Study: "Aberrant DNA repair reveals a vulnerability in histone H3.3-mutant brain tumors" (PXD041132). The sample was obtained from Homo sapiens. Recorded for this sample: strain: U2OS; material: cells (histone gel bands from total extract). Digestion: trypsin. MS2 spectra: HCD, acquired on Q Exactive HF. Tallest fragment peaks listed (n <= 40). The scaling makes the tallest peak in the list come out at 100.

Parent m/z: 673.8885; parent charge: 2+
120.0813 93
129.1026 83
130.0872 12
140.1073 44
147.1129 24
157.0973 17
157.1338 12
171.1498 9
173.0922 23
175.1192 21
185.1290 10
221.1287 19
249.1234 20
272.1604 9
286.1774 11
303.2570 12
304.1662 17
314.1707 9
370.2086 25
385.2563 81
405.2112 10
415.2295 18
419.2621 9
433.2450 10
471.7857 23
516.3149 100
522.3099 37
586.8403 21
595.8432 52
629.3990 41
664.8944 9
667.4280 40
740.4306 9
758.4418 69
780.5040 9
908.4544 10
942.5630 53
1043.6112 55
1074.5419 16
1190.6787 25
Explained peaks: 147.1129 [y(1) +K], 419.2621 [y(4) +SGK], 516.3149 [y(5) +P], 629.3990 [y(6) +L], 758.4418 [y(7) +E], 942.5630 [y(8) +K(prop)], 471.7857 [y(8)++], 1043.6112 [y(9) +T], 522.3099 [y(9)++], 1190.6787 [y(10) +F], 595.8432 [y(10)++], 157.0973 [b(2) +GV], 304.1662 [b(3) +F], 405.2112 [b(4) +T], 130.0872 [y(1)-NH3], 740.4306 [y(7)-H2O], 586.8403 [y(10)-H2O++], 129.1026 [a(2)], 221.1287 [int. FT-CO], 249.1234 [int. FT], 286.1774 [int. TK(prop)], 314.1707 [int. K(prop)E], 370.2086 [int. PSGK], 433.2450 [int. FTK(prop)], 120.0813 [imm(F)]
Putative IDs:
* GVFTK(prop)ELPSGKK, probability 90%
Elemental formula: C62H103N15O18
Explained intensity: 72%
Cleavages seen: 8 of 11
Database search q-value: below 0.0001